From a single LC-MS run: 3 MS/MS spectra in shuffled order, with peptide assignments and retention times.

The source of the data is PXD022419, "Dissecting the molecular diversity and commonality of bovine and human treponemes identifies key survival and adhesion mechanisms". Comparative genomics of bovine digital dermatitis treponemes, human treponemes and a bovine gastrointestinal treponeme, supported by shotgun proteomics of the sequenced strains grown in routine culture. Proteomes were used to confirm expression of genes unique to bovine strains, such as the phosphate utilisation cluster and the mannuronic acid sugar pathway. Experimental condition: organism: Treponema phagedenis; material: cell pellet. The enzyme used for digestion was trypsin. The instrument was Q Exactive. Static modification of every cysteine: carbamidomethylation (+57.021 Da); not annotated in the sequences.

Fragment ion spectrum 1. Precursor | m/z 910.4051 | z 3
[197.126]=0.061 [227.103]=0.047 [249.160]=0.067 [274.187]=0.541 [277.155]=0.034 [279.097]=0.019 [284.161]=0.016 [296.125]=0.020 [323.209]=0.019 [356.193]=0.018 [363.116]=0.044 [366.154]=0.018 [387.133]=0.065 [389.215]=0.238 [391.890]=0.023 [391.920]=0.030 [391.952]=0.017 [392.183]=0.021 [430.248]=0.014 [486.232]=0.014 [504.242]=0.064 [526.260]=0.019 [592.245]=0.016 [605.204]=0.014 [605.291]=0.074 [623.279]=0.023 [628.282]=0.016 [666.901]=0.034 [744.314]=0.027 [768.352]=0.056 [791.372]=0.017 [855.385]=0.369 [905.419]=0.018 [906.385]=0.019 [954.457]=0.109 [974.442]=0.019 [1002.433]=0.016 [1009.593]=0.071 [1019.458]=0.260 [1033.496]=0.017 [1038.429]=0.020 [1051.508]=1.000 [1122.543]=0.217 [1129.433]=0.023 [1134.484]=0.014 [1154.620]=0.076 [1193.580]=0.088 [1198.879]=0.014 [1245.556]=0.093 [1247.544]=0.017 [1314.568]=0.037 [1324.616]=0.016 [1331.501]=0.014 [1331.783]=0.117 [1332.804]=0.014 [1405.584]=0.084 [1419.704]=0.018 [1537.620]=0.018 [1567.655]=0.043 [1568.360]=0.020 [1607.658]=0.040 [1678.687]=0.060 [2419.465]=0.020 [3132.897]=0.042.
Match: LYDYVHNNPECMAAPVSYTN(+0.98)DVR [very high]
Annotation: y2 = 274.187, y3 = 389.215, y4 = 504.242, y5 = 605.291, y6 = 768.352, y7 = 855.385, y8 = 954.457, y9 = 1051.508, y9^2+ = 526.260, y10 = 1122.543, y11 = 1193.580, y12 = 1324.616, b2 = 277.155, b3 = 392.183, b6 = 791.372, b7 = 905.419, b8 = 1019.458, b10 = 1245.556, b10^2+ = 623.279, b11 = 1405.584, b13 = 1607.658, b14 = 1678.687, y4-H2O = 486.232, y9-H2O = 1033.496, b8-NH3 = 1002.433, a2 = 249.160, internal PE = 227.103, internal YD = 279.097, internal PVS = 284.161, internal CMA = 363.116, internal HNN = 366.154, internal PEC = 387.133
Recorded at 52.3 min

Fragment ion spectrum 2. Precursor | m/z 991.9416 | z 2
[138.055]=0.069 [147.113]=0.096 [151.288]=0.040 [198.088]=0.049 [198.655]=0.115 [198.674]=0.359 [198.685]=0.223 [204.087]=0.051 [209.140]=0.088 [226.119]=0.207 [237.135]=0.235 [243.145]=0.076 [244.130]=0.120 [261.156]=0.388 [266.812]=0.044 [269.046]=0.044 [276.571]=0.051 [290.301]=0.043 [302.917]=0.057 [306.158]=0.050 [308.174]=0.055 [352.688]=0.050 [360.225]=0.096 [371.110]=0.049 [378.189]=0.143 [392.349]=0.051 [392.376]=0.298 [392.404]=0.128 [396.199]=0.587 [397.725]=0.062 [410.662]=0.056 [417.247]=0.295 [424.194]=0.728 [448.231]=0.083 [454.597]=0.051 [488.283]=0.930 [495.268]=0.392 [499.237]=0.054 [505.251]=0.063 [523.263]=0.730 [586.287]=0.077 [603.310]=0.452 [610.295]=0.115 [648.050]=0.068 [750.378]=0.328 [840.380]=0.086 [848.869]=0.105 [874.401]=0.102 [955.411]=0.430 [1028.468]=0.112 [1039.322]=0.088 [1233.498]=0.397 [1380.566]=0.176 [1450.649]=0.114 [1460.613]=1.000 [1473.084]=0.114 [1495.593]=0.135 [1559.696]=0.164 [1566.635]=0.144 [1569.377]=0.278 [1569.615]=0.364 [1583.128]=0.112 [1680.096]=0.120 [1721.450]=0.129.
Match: GGTAHVSTEDYDFN(+0.98)AGVNK [very high]
Annotation: y1 = 147.113, y2 = 261.156, y3 = 360.225, y4 = 417.247, y5 = 488.283, y6 = 603.310, y7 = 750.378, y9 = 1028.468, y13 = 1460.613, y14 = 1559.696, y15^2+ = 848.869, b5 = 424.194, b6 = 523.263, b7 = 610.295, b9 = 840.380, b10 = 955.411, b12 = 1233.498, b13 = 1380.566, b14 = 1495.593, b15 = 1566.635, y2-H2O = 243.145, y2-NH3 = 244.130, y6-NH3 = 586.287, b3-H2O = 198.088, b6-H2O = 505.251, a5 = 396.199, a6 = 495.268, internal HV-CO = 209.140, internal HV = 237.135, internal AHV = 308.174
Recorded at 37.2 min

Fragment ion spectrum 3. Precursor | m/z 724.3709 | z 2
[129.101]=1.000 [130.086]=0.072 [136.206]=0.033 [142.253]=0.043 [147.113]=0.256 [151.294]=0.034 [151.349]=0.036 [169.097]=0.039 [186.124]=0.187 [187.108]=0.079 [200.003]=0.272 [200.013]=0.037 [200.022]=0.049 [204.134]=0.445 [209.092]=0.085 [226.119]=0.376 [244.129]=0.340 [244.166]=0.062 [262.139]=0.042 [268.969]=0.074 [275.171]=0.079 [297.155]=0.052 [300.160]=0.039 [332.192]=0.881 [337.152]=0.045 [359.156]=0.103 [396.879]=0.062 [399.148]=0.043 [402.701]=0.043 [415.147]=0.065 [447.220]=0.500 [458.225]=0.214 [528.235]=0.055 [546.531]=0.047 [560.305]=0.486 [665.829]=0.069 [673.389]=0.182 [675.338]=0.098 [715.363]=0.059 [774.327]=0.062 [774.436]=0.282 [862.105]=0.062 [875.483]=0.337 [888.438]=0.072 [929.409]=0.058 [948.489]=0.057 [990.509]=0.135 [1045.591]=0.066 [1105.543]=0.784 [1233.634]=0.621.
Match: VDKDN(+0.98)TTIIDGAGK [very high]
Annotation: y1 = 147.113, y2 = 204.134, y3 = 275.171, y4 = 332.192, y5 = 447.220, y6 = 560.305, y7 = 673.389, y8 = 774.436, y9 = 875.483, y10 = 990.509, y11 = 1105.543, y12 = 1233.634, b4 = 458.225, b8 = 888.438, y1-H2O = 129.101, y1-NH3 = 130.086, y2-H2O = 186.124, y13-H2O^2+ = 665.829, a2 = 187.108, precursor-H2O^2+ = 715.363, internal DK = 244.129, internal DKD = 359.156
Recorded at 29.9 min